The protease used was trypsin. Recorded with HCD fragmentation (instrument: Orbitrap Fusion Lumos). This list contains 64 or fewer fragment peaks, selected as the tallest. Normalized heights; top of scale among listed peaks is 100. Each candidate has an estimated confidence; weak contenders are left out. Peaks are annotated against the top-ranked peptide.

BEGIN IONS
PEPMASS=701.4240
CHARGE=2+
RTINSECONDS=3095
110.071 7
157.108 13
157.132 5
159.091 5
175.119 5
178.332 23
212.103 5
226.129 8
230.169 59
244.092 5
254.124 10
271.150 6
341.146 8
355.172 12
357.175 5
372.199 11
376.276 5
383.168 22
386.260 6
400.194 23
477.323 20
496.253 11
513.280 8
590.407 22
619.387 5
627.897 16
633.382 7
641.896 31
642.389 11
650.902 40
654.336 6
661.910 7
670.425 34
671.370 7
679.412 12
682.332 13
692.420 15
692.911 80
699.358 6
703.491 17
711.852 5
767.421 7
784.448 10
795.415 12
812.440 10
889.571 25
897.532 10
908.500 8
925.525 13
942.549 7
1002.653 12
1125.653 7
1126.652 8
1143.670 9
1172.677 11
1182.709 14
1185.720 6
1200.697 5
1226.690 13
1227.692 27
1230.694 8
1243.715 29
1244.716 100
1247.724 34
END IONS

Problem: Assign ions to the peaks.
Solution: y2 +K(tmt)T (477.323) | y3 +L (590.407) | y4 +L (703.491) | y5 +W (889.571) | y6 +I (1002.653) | b2 +RN (271.150) | b3 +E (400.194) | b4 +I (513.280) | b5 +W (699.358) | b6 +L (812.440) | b7 +L (925.525) | b8++ +K(tmt) (641.896) | b2-NH3 (254.124) | b3-NH3 (383.168) | b4-NH3 (496.253) | b5-NH3 (682.332) | b6-NH3 (795.415) | b7-NH3 (908.500) | b8-NH3++ (633.382) | a3 (372.199) | a6 (784.448) | a7 (897.532) | precursor-H2O++ (692.420) | precursor-NH3++ (692.911) | int(NEI) (357.175) | W immonium (159.091) | intact tag (230.169)

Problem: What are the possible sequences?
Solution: RNEIWLLK(tmt)T
Match confidence: 99%
Runners-up: none in contention